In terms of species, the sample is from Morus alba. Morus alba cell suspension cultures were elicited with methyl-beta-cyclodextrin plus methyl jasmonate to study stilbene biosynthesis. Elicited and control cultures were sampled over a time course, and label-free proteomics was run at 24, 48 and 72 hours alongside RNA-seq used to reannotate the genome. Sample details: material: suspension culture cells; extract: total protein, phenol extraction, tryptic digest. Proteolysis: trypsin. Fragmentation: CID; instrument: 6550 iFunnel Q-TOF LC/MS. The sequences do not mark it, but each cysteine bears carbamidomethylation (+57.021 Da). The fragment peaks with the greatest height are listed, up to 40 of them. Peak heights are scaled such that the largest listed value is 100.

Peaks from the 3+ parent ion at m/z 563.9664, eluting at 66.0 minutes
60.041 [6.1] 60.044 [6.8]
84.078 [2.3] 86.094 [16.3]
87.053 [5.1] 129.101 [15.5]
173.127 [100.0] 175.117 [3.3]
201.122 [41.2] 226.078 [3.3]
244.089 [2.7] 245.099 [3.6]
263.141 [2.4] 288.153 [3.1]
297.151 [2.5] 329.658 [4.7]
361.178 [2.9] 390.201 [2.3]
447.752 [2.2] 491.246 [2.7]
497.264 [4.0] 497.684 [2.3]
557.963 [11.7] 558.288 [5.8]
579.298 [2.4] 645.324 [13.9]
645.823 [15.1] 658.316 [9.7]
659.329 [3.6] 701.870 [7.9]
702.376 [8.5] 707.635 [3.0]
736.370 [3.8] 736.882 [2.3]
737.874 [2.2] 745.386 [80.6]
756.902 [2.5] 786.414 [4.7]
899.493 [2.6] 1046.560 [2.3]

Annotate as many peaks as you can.
y1 +R (175.117) | y3 +GE (361.178) | y6 +PAE (658.316) | y6 2+ (329.658) | y7 +K (786.414) | y8 +L (899.493) | y9 +F (1046.560) | y11 2+ +NE (645.324) | y12 2+ +I (701.870) | y13 2+ +S (745.386) | b2 +SL (201.122) | b3 +S (288.153) | y10-H2O 2+ (579.298) | y13-H2O 2+ (736.370) | y13-NH3 2+ (736.882) | b5-H2O (497.264) | a1 (60.044) | a2 (173.127) | parent-H2O 3+ (557.963) | parent-NH3 3+ (558.288) | internal-EFL (390.201) | imm(L/I) (86.094) | imm(N) (87.053) | y11 2+ iso1 (645.823) | y12 2+ iso1 (702.376)

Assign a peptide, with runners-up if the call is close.
SLSINEFLKPAEGER - high, 99%

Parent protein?
Hyaluronan/mRNA-binding protein domain-containing protein (L484_024026, W9RPW5, Morus notabilis), residues 332 to 346.